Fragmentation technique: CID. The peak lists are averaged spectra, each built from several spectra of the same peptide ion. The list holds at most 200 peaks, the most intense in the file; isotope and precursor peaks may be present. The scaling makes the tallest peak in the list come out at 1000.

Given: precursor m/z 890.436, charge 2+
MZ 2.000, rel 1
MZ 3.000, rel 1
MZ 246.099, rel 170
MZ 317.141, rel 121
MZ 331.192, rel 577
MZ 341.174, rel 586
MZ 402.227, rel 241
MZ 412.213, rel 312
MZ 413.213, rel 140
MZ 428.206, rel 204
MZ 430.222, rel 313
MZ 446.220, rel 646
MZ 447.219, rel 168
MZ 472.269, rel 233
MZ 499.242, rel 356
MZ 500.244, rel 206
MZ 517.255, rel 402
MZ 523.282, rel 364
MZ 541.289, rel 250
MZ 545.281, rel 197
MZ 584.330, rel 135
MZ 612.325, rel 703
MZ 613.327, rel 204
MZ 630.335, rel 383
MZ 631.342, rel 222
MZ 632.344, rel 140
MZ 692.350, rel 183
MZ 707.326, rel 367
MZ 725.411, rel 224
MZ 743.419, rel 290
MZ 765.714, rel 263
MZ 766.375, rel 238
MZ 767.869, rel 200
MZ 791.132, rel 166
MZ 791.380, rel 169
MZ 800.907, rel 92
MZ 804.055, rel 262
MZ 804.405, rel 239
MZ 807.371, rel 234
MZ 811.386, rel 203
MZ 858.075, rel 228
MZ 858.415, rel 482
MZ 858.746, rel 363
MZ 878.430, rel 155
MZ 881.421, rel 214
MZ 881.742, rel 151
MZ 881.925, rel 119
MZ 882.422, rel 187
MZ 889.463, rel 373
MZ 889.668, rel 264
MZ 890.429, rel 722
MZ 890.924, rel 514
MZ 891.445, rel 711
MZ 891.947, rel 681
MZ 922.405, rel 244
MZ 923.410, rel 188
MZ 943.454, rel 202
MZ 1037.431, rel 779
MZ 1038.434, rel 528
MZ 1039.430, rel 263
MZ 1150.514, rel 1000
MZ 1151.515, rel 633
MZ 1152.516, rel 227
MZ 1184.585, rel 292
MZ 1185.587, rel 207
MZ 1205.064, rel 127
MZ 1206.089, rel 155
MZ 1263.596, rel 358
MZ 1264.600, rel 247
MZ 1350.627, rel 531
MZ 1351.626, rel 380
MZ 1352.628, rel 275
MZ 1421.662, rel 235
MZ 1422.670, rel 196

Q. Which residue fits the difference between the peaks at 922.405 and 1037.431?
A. That is a gap of 115.026, so it matches aspartate (D) (residue mass 115.027).

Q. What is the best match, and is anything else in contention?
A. ASSLASLLDDDFVDPSK
Estimated confidence: confident, 99%

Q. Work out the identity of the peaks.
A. 1150.514: y10 | 1037.431: y9 | 890.429: precursor++ | 612.325: b7-H2O | 446.220: y4 | 1151.515: y10 isotope | 341.174: b4-H2O | 331.192: y3 | 1350.627: y12 | 1038.434: y9 isotope | 890.924: precursor++ isotope | 517.255: b6 | 630.335: b7 | 1351.626: y12 isotope | 1263.596: y11 | 499.242: b6-H2O | 430.222: b5 | 412.213: b5-H2O | 743.419: b8 | 1352.628: y12 2nd isotope | 1039.430: y9 2nd isotope | 1264.600: y11 isotope | 922.405: y8 | 402.227: a5 | 1421.662: y13 | 807.371: y7 | 1152.516: y10 2nd isotope | 725.411: b8-H2O | 631.342: b7 isotope | 881.421: precursor-H2O++ | 500.244: b6-H2O isotope | 613.327: b7-H2O isotope | 428.206: y4-H2O | 811.386: y15++ | 767.869: y14++ | 545.281: y5 | 1422.670: y13 isotope | 923.410: y8 isotope | 882.422: precursor-H2O++ 2nd isotope | 692.350: y6 | 246.099: b3 | 447.219: y4 isotope | 413.213: b5-H2O isotope | 632.344: b7 2nd isotope | 881.925: precursor-H2O++ isotope

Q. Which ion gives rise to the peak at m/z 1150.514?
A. The peak at m/z 1150.514 is y10: the last 10 residues (LDDDFVDPSK), charge 1+.

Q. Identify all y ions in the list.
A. y3, y4, y5, y6, y7, y8, y9, y10, y11, y12, y13, y14 and y15.